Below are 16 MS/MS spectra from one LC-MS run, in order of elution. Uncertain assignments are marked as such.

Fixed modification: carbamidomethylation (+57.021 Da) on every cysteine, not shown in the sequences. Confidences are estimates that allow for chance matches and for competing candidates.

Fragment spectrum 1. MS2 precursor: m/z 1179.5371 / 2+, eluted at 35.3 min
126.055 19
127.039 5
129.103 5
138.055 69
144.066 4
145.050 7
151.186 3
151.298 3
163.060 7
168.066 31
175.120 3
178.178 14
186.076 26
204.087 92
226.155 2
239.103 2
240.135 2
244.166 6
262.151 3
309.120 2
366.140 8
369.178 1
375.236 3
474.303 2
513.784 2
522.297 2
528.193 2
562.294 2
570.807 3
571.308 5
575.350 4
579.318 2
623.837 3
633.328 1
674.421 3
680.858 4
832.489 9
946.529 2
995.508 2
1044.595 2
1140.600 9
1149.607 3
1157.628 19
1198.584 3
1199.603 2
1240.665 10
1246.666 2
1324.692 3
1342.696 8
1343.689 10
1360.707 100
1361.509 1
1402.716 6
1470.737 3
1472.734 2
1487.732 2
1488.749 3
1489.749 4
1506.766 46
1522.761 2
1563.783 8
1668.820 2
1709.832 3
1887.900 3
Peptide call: NPN(HexNAc2Hex4Fuc1)GTVTVISR (0.90)
Precursor error: +4.9 ppm
Assignments: 138.055 ox HexNAc fragment; 144.066 ox HexNAc fragment; 168.066 ox HexNAc-2H2O; 175.120 y1; 186.076 ox HexNAc-H2O; 204.087 ox HexNAc; 262.151 y2; 309.120 b3-NH3; 366.140 ox HexHexNAc; 375.236 y3; 474.303 y4; 513.784 y10-NH3^2; 522.297 y10^2; 528.193 ox Hex2HexNAc; 575.350 y5; 579.318 Y0^2; 674.421 y6; 680.858 Y1^2; 832.489 y8; 946.529 y9; 1157.628 Y0; 1360.707 Y1; 1506.766 Y1+Fuc; 1563.783 Y2; 1709.832 Y2+Fuc; 1887.900 Y4

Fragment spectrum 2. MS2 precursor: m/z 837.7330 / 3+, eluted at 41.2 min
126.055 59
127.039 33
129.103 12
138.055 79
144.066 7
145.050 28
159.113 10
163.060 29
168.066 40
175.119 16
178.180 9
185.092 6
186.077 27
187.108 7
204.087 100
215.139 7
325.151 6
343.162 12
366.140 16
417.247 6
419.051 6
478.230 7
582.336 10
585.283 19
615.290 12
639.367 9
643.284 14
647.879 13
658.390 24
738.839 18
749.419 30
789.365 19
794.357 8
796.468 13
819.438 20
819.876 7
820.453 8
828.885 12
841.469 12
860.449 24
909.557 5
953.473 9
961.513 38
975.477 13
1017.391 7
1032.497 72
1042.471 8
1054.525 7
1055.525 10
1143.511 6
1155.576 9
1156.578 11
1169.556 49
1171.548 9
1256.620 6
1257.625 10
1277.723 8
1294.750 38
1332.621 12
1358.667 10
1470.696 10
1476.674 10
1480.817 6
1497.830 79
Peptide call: LTGN(HexNAc2Hex5)LTIQVAHK (0.90)
Precursor error: +5.5 ppm
Assignments: 129.103 y1-H2O; 138.055 ox HexNAc fragment; 144.066 ox HexNAc fragment; 168.066 ox HexNAc-2H2O; 186.077 ox HexNAc-H2O; 204.087 ox HexNAc; 215.139 b2; 366.140 ox HexHexNAc; 582.336 y5; 647.879 Y0^2; 749.419 Y1^2; 796.468 y7; 909.557 y8; 1294.750 Y0; 1497.830 Y1

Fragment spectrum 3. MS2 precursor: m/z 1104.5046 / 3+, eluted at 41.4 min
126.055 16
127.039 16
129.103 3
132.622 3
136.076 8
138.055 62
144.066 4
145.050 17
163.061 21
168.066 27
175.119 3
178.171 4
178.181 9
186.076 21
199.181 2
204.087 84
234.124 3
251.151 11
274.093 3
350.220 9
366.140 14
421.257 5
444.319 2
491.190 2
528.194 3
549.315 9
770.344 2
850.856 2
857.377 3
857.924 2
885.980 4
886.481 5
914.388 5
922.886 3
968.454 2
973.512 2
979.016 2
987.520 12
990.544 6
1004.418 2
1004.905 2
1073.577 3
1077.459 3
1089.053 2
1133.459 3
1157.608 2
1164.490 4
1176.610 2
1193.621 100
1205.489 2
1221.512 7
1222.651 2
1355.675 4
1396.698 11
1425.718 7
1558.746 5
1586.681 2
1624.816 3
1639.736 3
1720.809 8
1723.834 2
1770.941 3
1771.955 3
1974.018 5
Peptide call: LHVAQPENDSHVALLK plus an N-glycan near 1541 Da; its composition is open (0.90)
Assignments: 129.103 y1-H2O; 138.055 ox HexNAc fragment; 144.066 ox HexNAc fragment; 168.066 ox HexNAc-2H2O; 186.076 ox HexNAc-H2O; 204.087 ox HexNAc; 251.151 b2; 350.220 b3; 366.140 ox HexHexNAc; 421.257 b4; 444.319 y4; 528.194 ox Hex2HexNAc; 549.315 b5; 885.980 Y0^2; 886.481 Y0^2 iso1; 987.520 Y1^2; 1089.053 Y2^2; 1222.651 y11; 1770.941 Y0; 1771.955 Y0 iso1; 1974.018 Y1

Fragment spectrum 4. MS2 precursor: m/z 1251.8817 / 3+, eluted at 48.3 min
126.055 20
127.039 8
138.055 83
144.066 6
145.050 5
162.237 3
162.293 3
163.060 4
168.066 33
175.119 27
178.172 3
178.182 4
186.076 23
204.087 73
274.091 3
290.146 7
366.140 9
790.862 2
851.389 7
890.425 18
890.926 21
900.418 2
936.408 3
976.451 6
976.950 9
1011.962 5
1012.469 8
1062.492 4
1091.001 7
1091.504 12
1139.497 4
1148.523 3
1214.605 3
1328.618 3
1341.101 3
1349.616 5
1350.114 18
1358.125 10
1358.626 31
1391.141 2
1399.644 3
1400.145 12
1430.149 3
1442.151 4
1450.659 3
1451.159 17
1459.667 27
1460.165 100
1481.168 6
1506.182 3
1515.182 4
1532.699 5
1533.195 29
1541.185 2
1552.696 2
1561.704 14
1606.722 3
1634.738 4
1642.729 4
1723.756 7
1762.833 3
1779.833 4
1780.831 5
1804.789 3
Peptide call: IGSYN(HexNAc2Hex3Fuc1)GTAGDSLSYHQGRPFSTEDR (0.90)
Precursor error: +4.3 ppm
Assignments: 138.055 ox HexNAc fragment; 144.066 ox HexNAc fragment; 168.066 ox HexNAc-2H2O; 175.119 y1; 186.076 ox HexNAc-H2O; 204.087 ox HexNAc; 290.146 y2; 366.140 ox HexHexNAc; 851.389 y7; 890.425 y15^2; 890.926 y15^2 iso1; 936.408 b10; 976.451 y17^2; 976.950 y17^2 iso1; 1011.962 y18^2; 1012.469 y18^2 iso1; 1062.492 y19^2; 1091.001 y20^2; 1091.504 y20^2 iso1; 1358.125 Y0^2; 1459.667 Y1^2; 1532.699 Y1+Fuc^2; 1561.704 y13-H2O; 1762.833 y15-NH3; 1779.833 y15; 1780.831 y15 iso1

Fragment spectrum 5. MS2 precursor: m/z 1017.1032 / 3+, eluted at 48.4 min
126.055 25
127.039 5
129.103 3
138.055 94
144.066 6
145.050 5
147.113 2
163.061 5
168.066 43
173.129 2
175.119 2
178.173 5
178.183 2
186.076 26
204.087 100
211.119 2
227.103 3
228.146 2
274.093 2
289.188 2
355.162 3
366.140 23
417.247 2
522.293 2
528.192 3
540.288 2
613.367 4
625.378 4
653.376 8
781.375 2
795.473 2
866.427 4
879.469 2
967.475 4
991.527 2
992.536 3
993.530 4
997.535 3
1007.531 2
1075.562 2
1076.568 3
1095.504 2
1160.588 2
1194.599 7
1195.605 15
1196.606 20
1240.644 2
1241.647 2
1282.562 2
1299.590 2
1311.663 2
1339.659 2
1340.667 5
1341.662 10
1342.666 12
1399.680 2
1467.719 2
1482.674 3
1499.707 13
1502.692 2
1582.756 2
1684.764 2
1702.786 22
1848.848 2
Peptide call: SISNMTSQEFVEK plus an N-glycan near 1550 Da; its composition is open (0.90)
Assignments: 129.103 y1-H2O; 138.055 ox HexNAc fragment; 144.066 ox HexNAc fragment; 147.113 y1; 168.066 ox HexNAc-2H2O; 173.129 a2; 186.076 ox HexNAc-H2O; 204.087 ox HexNAc; 366.140 ox HexHexNAc; 522.293 y4; 528.192 ox Hex2HexNAc; 866.427 y7; 967.475 y8; 1282.562 y11-NH3; 1299.590 y11; 1499.707 Y0; 1702.786 Y1; 1848.848 Y1+Fuc

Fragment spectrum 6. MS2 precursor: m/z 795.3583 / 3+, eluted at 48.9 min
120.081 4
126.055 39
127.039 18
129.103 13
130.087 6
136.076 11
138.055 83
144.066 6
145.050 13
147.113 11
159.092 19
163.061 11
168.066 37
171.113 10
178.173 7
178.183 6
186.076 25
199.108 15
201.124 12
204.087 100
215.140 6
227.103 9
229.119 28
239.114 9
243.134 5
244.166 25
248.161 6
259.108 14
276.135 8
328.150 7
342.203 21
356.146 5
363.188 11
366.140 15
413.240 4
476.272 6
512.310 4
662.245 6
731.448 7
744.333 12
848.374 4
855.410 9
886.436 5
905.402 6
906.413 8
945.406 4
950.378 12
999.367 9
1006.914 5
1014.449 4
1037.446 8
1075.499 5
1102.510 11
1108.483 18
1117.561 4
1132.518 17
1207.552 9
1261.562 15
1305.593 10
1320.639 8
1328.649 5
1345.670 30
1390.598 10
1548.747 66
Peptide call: VELVAMNETDPK, glycosylated (about 1038 Da of glycan, composition uncertain) (0.90)
Assignments: 129.103 y1-H2O; 130.087 y1-NH3; 138.055 ox HexNAc fragment; 144.066 ox HexNAc fragment; 147.113 y1; 168.066 ox HexNAc-2H2O; 171.113 internal VA; 186.076 ox HexNAc-H2O; 201.124 a2; 204.087 ox HexNAc; 215.140 internal EL-CO; 229.119 b2; 243.134 internal EL; 244.166 y2; 342.203 b3; 366.140 ox HexHexNAc; 413.240 internal ELVA; 512.310 b5; 886.436 b8; 905.402 y8; 1102.510 b10; 1117.561 y10; 1345.670 Y0; 1548.747 Y1

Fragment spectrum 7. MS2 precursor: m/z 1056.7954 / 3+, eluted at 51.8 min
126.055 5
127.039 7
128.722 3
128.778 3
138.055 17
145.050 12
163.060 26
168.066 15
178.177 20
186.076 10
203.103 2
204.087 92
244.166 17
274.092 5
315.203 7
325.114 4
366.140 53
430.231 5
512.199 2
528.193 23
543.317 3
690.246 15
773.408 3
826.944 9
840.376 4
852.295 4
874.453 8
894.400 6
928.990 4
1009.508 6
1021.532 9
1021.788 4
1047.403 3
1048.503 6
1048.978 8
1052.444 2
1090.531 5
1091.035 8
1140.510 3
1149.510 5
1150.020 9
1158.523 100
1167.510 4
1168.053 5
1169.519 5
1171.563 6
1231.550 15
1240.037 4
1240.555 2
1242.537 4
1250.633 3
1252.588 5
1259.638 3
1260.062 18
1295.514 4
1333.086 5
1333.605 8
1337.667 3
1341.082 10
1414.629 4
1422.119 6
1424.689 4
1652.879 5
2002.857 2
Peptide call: GTNESEASSTQFTTEIDAPK, glycosylated (about 1054 Da of glycan, composition uncertain), taking the precursor as the M+1 isotope peak (0.90)
Assignments: 138.055 ox HexNAc fragment; 168.066 ox HexNAc-2H2O; 186.076 ox HexNAc-H2O; 203.103 internal TT; 204.087 ox HexNAc; 244.166 y2; 315.203 y3; 366.140 ox HexHexNAc; 430.231 y4; 528.193 ox Hex2HexNAc; 543.317 y5; 773.408 y7; 840.376 Y2^3; 874.453 y8; 894.400 Y3^3; 1021.532 y9; 1158.523 Y1^2; 1250.633 y11; 1260.062 Y2^2; 1337.667 y12; 1341.082 Y3^2; 1422.119 Y4^2; 1424.689 y13

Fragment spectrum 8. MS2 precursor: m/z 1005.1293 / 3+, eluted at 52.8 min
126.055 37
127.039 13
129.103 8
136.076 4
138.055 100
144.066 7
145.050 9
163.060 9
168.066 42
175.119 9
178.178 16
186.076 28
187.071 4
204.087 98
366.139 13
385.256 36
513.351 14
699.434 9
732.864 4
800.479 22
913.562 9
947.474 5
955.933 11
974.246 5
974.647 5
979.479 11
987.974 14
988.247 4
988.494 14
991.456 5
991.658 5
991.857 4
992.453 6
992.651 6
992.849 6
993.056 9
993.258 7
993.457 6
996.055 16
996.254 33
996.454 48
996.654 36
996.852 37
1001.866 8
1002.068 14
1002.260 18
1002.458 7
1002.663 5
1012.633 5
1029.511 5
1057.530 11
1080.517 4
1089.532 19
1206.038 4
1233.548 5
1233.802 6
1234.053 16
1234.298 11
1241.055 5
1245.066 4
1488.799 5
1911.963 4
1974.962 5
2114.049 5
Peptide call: GEGNETNNM(ox)VITWKPLR, glycosylated (about 1038 Da of glycan, composition uncertain) (0.90)
Assignments: 138.055 ox HexNAc fragment; 144.066 ox HexNAc fragment; 168.066 ox HexNAc-2H2O; 175.119 y1; 186.076 ox HexNAc-H2O; 187.071 b2; 204.087 ox HexNAc; 366.139 ox HexHexNAc; 385.256 y3; 513.351 y4; 699.434 y5; 800.479 y6; 913.562 y7; 1012.633 y8; 1089.532 Y1^2; 1488.799 y12; 1974.962 Y0

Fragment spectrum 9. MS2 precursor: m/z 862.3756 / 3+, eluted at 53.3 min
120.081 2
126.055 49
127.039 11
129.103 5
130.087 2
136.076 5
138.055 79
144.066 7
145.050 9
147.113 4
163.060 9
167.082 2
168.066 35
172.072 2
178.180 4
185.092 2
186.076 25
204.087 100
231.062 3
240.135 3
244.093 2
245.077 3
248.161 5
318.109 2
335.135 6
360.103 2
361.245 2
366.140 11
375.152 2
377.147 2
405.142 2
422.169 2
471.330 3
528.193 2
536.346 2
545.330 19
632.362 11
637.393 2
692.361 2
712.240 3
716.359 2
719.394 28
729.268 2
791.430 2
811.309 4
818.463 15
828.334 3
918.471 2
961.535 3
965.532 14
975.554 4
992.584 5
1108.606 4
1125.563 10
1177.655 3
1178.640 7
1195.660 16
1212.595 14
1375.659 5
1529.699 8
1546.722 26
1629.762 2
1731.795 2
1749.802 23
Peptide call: GNYSCFVSSPSITK, glycosylated (about 1038 Da of glycan, composition uncertain) (0.90)
Assignments: 120.081 imm(F); 129.103 y1-H2O; 130.087 y1-NH3; 136.076 imm(Y); 138.055 ox HexNAc fragment; 144.066 ox HexNAc fragment; 147.113 y1; 167.082 internal SP-H2O; 168.066 ox HexNAc-2H2O; 172.072 b2; 185.092 internal SP; 186.076 ox HexNAc-H2O; 204.087 ox HexNAc; 248.161 y2; 318.109 b3-NH3; 335.135 b3; 361.245 y3; 366.140 ox HexHexNAc; 405.142 b4-NH3; 422.169 b4; 528.193 ox Hex2HexNAc; 545.330 y5; 632.362 y6; 712.240 b6-NH3; 719.394 y7; 729.268 b6; 811.309 b7-NH3; 818.463 y8; 828.334 b7; 965.532 y9; 1125.563 y10; 1212.595 y11; 1375.659 y12; 1546.722 Y0; 1749.802 Y1

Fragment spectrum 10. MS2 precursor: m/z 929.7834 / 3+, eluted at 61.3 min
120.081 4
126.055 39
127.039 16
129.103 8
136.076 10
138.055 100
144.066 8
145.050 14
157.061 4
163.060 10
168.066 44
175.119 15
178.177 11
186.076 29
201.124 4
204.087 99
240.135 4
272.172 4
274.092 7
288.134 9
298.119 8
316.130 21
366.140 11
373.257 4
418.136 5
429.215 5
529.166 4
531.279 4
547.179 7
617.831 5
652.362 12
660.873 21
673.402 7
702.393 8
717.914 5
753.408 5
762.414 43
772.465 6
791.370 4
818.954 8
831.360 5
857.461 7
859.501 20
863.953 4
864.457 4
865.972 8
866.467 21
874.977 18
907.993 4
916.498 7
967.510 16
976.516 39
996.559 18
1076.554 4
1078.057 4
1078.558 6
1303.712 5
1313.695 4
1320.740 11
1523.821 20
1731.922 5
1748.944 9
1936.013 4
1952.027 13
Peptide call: EWLPLNHSVNSVVVR, glycosylated (about 1038 Da of glycan, composition uncertain) (0.90)
Assignments: 138.055 ox HexNAc fragment; 144.066 ox HexNAc fragment; 168.066 ox HexNAc-2H2O; 175.119 y1; 186.076 ox HexNAc-H2O; 204.087 ox HexNAc; 288.134 a2; 298.119 b2-H2O; 316.130 b2; 366.140 ox HexHexNAc; 373.257 y3; 429.215 b3; 652.362 y12-NH3^2; 660.873 y12^2; 673.402 y6; 772.465 y7; 859.501 y8; 874.977 Y0^2; 976.516 Y1^2; 996.559 y9; 1076.554 b9; 1078.057 Y2^2; 1078.558 Y2^2 iso1; 1303.712 y12-NH3; 1320.740 y12; 1748.944 Y0; 1952.027 Y1

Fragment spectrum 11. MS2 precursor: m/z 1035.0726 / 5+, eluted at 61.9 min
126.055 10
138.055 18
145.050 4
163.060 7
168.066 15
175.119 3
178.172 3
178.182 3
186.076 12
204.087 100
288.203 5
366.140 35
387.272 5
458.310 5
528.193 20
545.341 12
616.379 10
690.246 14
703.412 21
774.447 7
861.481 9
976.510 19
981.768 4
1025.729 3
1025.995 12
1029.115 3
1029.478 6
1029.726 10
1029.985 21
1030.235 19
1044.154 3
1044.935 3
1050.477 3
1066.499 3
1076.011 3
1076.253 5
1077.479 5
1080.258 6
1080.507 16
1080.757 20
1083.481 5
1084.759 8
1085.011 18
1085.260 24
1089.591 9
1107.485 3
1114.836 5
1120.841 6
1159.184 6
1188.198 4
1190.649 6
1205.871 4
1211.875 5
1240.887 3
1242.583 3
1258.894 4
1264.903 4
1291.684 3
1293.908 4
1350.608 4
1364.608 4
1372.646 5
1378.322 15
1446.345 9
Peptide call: FSTDKDHLVVSDVKDDDGGTYTCTANTTLDSASASAVLR plus an N-glycan near 1038 Da; its composition is open (0.90)
Assignments: 138.055 ox HexNAc fragment; 168.066 ox HexNAc-2H2O; 175.119 y1; 186.076 ox HexNAc-H2O; 204.087 ox HexNAc; 288.203 y2; 366.140 ox HexHexNAc; 387.272 y3; 458.310 y4; 528.193 ox Hex2HexNAc; 545.341 y5; 616.379 y6; 703.412 y7; 774.447 y8; 861.481 y9; 976.510 y10; 981.768 b27^3; 1066.499 b20^2; 1080.507 y21^2; 1084.759 Y1^4; 1085.011 Y1^4 iso1; 1085.260 Y1^4 iso2; 1089.591 y11; 1190.649 y12; 1291.684 y13; 1364.608 b25^2; 1378.322 Y0^3

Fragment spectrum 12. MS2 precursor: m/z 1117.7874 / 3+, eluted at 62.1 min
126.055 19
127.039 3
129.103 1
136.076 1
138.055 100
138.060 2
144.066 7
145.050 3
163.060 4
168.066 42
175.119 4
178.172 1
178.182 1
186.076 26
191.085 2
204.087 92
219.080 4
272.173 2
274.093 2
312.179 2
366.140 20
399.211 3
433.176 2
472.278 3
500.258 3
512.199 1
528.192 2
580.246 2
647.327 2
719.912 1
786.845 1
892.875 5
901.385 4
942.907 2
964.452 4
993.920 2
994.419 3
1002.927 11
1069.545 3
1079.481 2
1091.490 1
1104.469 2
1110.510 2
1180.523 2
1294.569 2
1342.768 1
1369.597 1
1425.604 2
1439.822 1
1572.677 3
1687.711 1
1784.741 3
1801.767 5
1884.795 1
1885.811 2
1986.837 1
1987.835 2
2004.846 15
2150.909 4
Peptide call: SMVDFMNTDNFTSHR carrying about 1550 Da of N-glycan of unsettled composition (0.90)
Assignments: 138.055 ox HexNAc fragment; 144.066 ox HexNAc fragment; 168.066 ox HexNAc-2H2O; 175.119 y1; 186.076 ox HexNAc-H2O; 191.085 a2; 204.087 ox HexNAc; 219.080 b2; 312.179 y2; 366.140 ox HexHexNAc; 399.211 y3; 433.176 b4; 500.258 y4; 512.199 ox HexHexNAcFuc; 528.192 ox Hex2HexNAc; 580.246 b5; 647.327 y5; 901.385 Y0^2; 1002.927 Y1^2; 1091.490 y9; 1104.469 Y2^2; 1369.597 y11; 1801.767 Y0; 2004.846 Y1; 2150.909 Y1+Fuc

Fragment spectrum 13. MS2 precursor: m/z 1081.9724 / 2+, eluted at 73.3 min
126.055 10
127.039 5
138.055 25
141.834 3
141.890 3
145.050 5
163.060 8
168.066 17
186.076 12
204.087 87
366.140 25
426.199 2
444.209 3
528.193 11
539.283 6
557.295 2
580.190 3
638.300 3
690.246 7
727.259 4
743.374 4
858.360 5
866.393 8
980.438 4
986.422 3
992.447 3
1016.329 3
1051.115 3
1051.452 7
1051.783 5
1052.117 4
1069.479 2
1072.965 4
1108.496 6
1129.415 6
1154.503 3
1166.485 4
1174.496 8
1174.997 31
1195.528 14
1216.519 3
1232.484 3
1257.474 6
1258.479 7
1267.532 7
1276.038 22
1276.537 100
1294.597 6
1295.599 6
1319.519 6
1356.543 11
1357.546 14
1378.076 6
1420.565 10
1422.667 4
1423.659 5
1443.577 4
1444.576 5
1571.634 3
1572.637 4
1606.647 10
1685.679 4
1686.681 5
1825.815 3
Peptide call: no peptide assigned

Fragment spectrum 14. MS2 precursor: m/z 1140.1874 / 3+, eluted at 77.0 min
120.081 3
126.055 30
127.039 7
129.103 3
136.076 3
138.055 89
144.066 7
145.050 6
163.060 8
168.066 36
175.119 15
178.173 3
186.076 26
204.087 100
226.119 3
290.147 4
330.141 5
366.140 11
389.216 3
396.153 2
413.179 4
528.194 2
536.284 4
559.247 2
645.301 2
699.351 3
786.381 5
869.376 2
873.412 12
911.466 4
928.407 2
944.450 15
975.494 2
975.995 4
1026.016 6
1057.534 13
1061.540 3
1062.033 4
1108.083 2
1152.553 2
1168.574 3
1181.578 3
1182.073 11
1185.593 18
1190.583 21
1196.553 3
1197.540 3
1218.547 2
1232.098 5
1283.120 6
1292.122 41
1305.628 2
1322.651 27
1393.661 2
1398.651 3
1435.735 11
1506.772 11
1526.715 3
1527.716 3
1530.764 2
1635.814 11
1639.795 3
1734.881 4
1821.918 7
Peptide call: SGNATQSVEALHQLASSYFVDR, glycosylated (about 1038 Da of glycan, composition uncertain) (0.90)
Assignments: 120.081 imm(F); 136.076 imm(Y); 138.055 ox HexNAc fragment; 144.066 ox HexNAc fragment; 168.066 ox HexNAc-2H2O; 175.119 y1; 186.076 ox HexNAc-H2O; 204.087 ox HexNAc; 290.147 y2; 330.141 b4; 366.140 ox HexHexNAc; 389.216 y3; 413.179 b5-H2O; 528.194 ox Hex2HexNAc; 536.284 y4; 559.247 b6; 699.351 y5; 786.381 y6; 873.412 y7; 911.466 y16^2; 928.407 b10-NH3; 944.450 y8; 975.494 y17^2; 975.995 y17^2 iso1; 1026.016 y18^2; 1057.534 y9; 1061.540 y19^2; 1062.033 y19^2 iso1; 1168.574 y10-NH3; 1185.593 y10; 1190.583 Y0^2; 1292.122 Y1^2; 1305.628 b13-H2O; 1322.651 y11; 1393.661 Y2^2; 1435.735 y12; 1506.772 y13; 1635.814 y14; 1734.881 y15; 1821.918 y16

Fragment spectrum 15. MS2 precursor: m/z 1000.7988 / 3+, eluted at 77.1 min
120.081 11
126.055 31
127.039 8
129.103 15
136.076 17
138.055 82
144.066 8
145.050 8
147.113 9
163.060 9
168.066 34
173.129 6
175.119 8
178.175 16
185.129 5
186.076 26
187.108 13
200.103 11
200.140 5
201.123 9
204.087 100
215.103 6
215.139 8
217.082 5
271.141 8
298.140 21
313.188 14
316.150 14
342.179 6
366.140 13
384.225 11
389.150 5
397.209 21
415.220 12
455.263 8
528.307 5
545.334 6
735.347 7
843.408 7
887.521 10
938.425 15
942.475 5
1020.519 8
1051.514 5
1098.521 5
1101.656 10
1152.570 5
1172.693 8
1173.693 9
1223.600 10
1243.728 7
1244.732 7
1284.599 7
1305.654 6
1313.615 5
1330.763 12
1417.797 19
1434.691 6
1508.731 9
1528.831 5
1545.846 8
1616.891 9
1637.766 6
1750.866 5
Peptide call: not identified

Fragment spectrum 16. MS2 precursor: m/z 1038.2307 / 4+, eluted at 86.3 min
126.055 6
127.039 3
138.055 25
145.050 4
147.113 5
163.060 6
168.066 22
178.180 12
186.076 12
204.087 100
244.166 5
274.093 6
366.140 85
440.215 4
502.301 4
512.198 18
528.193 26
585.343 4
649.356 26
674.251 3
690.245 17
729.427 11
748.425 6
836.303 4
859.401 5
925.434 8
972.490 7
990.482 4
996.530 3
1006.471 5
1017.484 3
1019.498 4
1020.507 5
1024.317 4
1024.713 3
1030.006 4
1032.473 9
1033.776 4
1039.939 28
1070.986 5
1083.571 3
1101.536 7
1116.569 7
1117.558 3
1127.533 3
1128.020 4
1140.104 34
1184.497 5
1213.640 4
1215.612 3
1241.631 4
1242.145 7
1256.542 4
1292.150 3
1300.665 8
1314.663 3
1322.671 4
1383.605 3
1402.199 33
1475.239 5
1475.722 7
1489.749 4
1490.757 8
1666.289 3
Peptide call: EQTVSDPFLVVSNTSTFVPYEIK, glycosylated (about 1550 Da of glycan, composition uncertain) (0.90)
Assignments: 138.055 ox HexNAc fragment; 147.113 y1; 168.066 ox HexNAc-2H2O; 186.076 ox HexNAc-H2O; 204.087 ox HexNAc; 366.140 ox HexHexNAc; 440.215 b4-H2O; 512.198 ox HexHexNAcFuc; 528.193 ox Hex2HexNAc; 649.356 y5; 748.425 y6; 996.530 y8; 1017.484 b9; 1083.571 y9; 1116.569 b10; 1215.612 b11; 1300.665 Y0^2; 1402.199 Y1^2; 1475.239 Y1+Fuc^2

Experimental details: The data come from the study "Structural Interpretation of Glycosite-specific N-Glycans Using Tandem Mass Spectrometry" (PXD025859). The study develops StrucGP, an algorithm for interpreting site-specific N-glycan structures on intact glycopeptides from tandem mass spectra. Intact glycopeptides from mouse brain, Drosophila cells and a mixture of four standard glycoproteins were analysed, using different combinations of desalting and enrichment columns and exoglycosidase digestions (sialidase, fucosidase, hexosaminidase, galactosidase) to validate the structure assignments. Proteins were digested with trypsin. MS instrument: Orbitrap Fusion Lumos | fragmentation: HCD.